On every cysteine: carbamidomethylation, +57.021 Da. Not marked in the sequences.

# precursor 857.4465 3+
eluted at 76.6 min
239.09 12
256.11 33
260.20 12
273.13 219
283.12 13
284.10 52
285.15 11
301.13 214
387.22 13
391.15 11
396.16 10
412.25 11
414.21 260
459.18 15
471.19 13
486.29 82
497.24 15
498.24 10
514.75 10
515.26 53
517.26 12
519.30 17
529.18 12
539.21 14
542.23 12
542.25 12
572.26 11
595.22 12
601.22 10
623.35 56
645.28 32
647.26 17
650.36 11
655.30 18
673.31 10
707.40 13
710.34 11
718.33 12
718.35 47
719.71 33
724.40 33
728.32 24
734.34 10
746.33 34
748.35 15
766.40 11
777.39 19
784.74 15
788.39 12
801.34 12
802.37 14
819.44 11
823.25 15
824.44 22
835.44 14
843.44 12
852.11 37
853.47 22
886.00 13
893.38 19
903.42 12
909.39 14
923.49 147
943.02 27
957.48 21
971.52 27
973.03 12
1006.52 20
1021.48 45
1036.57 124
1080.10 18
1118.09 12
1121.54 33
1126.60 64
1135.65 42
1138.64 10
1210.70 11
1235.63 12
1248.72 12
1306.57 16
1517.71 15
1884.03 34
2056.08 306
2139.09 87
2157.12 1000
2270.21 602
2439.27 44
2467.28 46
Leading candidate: NWITNGN(deam)TASVYLVIAQTHPELK (toss-up); else NWITN(deam)GNTASVYLVIAQTHPELK (long shot)
Localization is not certain.
Measured neutral mass: 2569.318 Da
Annotation (first sequence):
y2: 260.20
y4: 486.29
y5: 623.35
y6: 724.40
y8: 923.49
y9: 1036.57
y10: 1135.65
y11: 1248.72
y17²⁺: 943.02
y18²⁺: 971.52
y19: 2056.08
y20: 2157.12
y20³⁺: 719.71
y21: 2270.21
y22³⁺: 819.44
b2: 301.13
b3: 414.21
b4: 515.26
b7: 801.34
y7-NH3: 835.44
y20-H2O: 2139.09
y21-H2O²⁺: 1126.60
y22-NH3: 2439.27
b2-H2O: 283.12
b2-NH3: 284.10
b4-H2O: 497.24
b4-NH3: 498.24
b14-NH3: 1517.71
a2: 273.13

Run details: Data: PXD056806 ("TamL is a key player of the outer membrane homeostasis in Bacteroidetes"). The sample was sourced from Flavobacterium johnsoniae. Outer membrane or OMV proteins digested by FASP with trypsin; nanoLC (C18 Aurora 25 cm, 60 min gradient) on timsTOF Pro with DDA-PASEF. Experimental condition: medium: CYE medium. Digestion protease: trypsin. Acquisition instrument: timsTOF Pro.